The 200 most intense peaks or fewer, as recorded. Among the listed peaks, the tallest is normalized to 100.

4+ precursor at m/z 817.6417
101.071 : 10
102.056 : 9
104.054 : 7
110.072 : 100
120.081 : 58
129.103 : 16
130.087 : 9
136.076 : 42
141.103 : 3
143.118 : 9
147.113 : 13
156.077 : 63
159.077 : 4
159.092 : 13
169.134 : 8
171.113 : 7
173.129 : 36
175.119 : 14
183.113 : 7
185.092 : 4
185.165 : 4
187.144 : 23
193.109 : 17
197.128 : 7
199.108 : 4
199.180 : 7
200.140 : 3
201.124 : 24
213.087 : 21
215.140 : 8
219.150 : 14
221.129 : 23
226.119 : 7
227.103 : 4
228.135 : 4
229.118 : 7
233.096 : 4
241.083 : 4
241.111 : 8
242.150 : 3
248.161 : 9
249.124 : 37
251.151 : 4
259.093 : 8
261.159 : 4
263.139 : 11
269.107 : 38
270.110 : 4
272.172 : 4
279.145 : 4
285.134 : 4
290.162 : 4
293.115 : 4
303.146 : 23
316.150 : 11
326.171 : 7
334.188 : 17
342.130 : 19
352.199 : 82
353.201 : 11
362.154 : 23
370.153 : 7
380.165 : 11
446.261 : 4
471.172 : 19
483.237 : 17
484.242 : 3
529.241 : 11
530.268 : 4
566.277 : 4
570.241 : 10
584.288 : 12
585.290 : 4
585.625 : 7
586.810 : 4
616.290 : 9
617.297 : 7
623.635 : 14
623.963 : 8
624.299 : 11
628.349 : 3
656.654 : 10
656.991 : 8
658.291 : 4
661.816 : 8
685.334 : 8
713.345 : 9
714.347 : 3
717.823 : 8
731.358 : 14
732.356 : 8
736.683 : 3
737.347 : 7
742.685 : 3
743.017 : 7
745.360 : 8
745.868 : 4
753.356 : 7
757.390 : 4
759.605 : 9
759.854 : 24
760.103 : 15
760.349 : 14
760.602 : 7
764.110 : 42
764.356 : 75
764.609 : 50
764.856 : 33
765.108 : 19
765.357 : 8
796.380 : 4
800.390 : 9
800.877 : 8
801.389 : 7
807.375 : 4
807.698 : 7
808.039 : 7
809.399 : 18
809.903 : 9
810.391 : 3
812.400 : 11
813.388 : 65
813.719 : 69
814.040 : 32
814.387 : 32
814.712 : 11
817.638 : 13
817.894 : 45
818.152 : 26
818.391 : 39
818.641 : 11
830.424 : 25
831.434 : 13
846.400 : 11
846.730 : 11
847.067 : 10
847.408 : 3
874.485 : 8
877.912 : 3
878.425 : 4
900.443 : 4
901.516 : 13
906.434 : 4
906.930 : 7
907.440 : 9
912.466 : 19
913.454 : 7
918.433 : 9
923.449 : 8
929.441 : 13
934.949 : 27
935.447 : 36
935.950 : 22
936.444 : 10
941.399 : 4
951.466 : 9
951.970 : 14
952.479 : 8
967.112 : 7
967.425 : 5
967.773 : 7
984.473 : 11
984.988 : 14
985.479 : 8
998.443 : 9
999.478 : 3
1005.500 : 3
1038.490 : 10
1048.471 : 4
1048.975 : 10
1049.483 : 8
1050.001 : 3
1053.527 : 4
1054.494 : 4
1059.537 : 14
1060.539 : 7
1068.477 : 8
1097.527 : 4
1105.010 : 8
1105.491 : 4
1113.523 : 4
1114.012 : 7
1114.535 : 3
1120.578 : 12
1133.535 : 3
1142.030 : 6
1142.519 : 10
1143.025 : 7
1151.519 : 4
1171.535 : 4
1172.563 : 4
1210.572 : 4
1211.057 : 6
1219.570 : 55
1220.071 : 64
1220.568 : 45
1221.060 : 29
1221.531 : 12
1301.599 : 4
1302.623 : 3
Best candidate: TIHMTFVPDEEVGGHQGMELFVQRPEFH
Assignment confidence: 99%
Formula: C146H215N39O43S2
Error: +3.0 ppm
Cleavages seen: 23 of 27
Protein match: Aminoacylase-1 (ACY1, Q03154)
Location: 138-165
Precursor neutral mass: 3266.538 Da
Residues the ladder does not order: T1-I2, P8-D9, M18-E19, P25-E26
Explained peaks:
| m/z | ion |
|---|---|
| 101.071 | Q immonium |
| 102.056 | E immonium |
| 104.054 | M immonium |
| 110.072 | H immonium |
| 120.081 | F immonium |
| 156.077 | y1 |
| 185.092 | internal-PD-CO |
| 187.144 | a2 |
| 197.128 | b2-H2O |
| 199.108 | internal-PE-CO |
| 200.140 | internal-VQ-CO |
| 213.087 | internal-PD |
| 215.140 | b2 |
| 221.129 | internal-TF-CO |
| 227.103 | internal-PE |
| 228.135 | internal-VQ |
| 229.118 | y5 3+ |
| 233.096 | internal-MT |
| 241.083 | internal-EE-H2O |
| 241.111 | internal-HM-CO |
| 249.124 | internal-TF |
| 251.151 | internal-IH |
| 259.093 | internal-EE |
| 261.159 | internal-LF |
| 269.107 | internal-HM |
| 270.110 | internal-HM isotope |
| 285.134 | y2-H2O |
| 303.146 | y2 |
| 334.188 | b3-H2O |
| 342.130 | internal-PDE |
| 352.199 | b3 |
| 353.201 | b3 isotope |
| 362.154 | internal-MTF-H2O |
| 370.153 | internal-HMT |
| 380.165 | internal-MTF |
| 471.172 | internal-PDEE |
| 483.237 | b4 |
| 484.242 | b4 isotope |
| 529.241 | y4 |
| 530.268 | y8 2+ |
| 566.277 | b5-H2O |
| 570.241 | internal-PDEEV |
| 584.288 | b5 |
| 585.290 | b5 isotope |
| 585.625 | y14 3+ |
| 586.810 | y9 2+ |
| 623.635 | y16 3+ |
| 656.654 | y17 3+ |
| 656.991 | y17 3+ isotope |
| 685.334 | y5 |
| 713.345 | b6-H2O |
| 714.347 | b6-H2O isotope |
| 731.358 | b6 |
| 732.356 | b6 isotope |
| 742.685 | y19 3+ |
| 743.017 | y19 3+ isotope |
| 745.360 | y12 2+ |
| 745.868 | y12 2+ isotope |
| 764.110 | y26 4+ |
| 764.356 | y26 4+ isotope |
| 764.609 | y26 4+ 2nd isotope |
| 764.856 | y26 4+ 3rd isotope |
| 796.380 | y6-NH3 |
| 800.390 | y13-H2O 2+ |
| 800.877 | y13-NH3 2+ |
| 809.399 | y13 2+ |
| 809.903 | y13 2+ isotope |
| 813.388 | y6 |
| 814.387 | y6 isotope |
| 817.638 | prec 4+ |
| 817.894 | prec 4+ isotope |
| 818.152 | prec 4+ 2nd isotope |
| 830.424 | b7 |
| 831.434 | b7 isotope |
| 846.400 | y22 3+ |
| 846.730 | y22 3+ isotope |
| 847.067 | y22 3+ 2nd isotope |
| 847.408 | y22 3+ 3rd isotope |
| 906.434 | y15 2+ |
| 906.930 | y15 2+ isotope |
| 907.440 | y15 2+ 2nd isotope |
| 912.466 | y7 |
| 918.433 | b17 2+ |
| 934.949 | y16 2+ |
| 935.447 | y16 2+ isotope |
| 935.950 | y16 2+ 2nd isotope |
| 936.444 | y16 2+ 3rd isotope |
| 984.473 | y17 2+ |
| 1048.471 | b19 2+ |
| 1059.537 | y8 |
| 1060.539 | y8 isotope |
| 1105.010 | b20 2+ |
| 1113.523 | y19 2+ |
| 1171.535 | b10 |
| 1210.572 | y21-H2O 2+ |
| 1211.057 | y21-NH3 2+ |
| 1219.570 | y21 2+ |
| 1220.071 | y21 2+ isotope |
| 1220.568 | y21 2+ 2nd isotope |
| 1221.060 | y21 2+ 3rd isotope |

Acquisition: The sample analysed here came from Homo sapiens. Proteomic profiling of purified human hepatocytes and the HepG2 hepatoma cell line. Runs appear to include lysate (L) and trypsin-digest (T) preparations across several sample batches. The sample: method: Q Exactive, LC-MS/MS. The technique used to fragment the peptides was HCD.